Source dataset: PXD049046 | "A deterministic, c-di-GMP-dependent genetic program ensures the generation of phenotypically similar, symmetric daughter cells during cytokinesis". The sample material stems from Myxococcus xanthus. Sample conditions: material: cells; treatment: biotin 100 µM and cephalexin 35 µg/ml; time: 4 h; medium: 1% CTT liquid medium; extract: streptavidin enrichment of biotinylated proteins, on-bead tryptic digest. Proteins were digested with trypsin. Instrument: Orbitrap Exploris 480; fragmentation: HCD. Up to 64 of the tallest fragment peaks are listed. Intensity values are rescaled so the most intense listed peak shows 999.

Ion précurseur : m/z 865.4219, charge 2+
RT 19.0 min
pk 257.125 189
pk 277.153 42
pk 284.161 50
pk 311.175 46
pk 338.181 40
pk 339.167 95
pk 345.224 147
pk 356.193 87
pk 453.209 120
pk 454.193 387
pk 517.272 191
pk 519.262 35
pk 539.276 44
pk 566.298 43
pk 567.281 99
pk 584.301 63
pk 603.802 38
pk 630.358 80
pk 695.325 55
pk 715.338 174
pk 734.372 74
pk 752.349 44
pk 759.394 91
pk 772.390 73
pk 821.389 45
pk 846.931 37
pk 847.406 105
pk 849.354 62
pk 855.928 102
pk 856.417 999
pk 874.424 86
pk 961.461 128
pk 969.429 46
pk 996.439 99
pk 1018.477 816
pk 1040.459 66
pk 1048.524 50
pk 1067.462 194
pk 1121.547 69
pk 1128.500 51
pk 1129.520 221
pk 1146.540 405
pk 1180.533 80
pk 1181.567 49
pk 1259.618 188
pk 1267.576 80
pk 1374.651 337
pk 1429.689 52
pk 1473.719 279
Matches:
  QQVDLQGSDEIGDVAR [near certain, 99%]
Elemental formula: C70H116N22O29
Precursor mass error: +0.8 ppm
Backbone bonds with an ion: 11 of 15
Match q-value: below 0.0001
Stretches of unproven order: G12-D13, V14-R16
Peak labels:
pk 257.125 189 = b2
pk 277.153 42 = none
pk 284.161 50 = none
pk 311.175 46 = none
pk 338.181 40 = b3-18
pk 339.167 95 = b3-17
pk 345.224 147 = y3
pk 356.193 87 = b3
pk 453.209 120 = b4-18
pk 454.193 387 = b4-17
pk 517.272 191 = y5
pk 519.262 35 = none
pk 539.276 44 = none
pk 566.298 43 = b5-18
pk 567.281 99 = b5-17
pk 584.301 63 = b5
pk 603.802 38 = none
pk 630.358 80 = y6
pk 695.325 55 = none
pk 715.338 174 = none
pk 734.372 74 = none
pk 752.349 44 = none
pk 759.394 91 = y7
pk 772.390 73 = none
pk 821.389 45 = none
pk 846.931 37 = none
pk 847.406 105 = none
pk 849.354 62 = none
pk 855.928 102 = none
pk 856.417 999 = b8
pk 874.424 86 = y8
pk 961.461 128 = y9
pk 969.429 46 = none
pk 996.439 99 = none
pk 1018.477 816 = y10
pk 1040.459 66 = none
pk 1048.524 50 = none
pk 1067.462 194 = none
pk 1121.547 69 = none
pk 1128.500 51 = none
pk 1129.520 221 = y11-17
pk 1146.540 405 = y11
pk 1180.533 80 = none
pk 1181.567 49 = none
pk 1259.618 188 = y12
pk 1267.576 80 = none
pk 1374.651 337 = y13
pk 1429.689 52 = none
pk 1473.719 279 = y14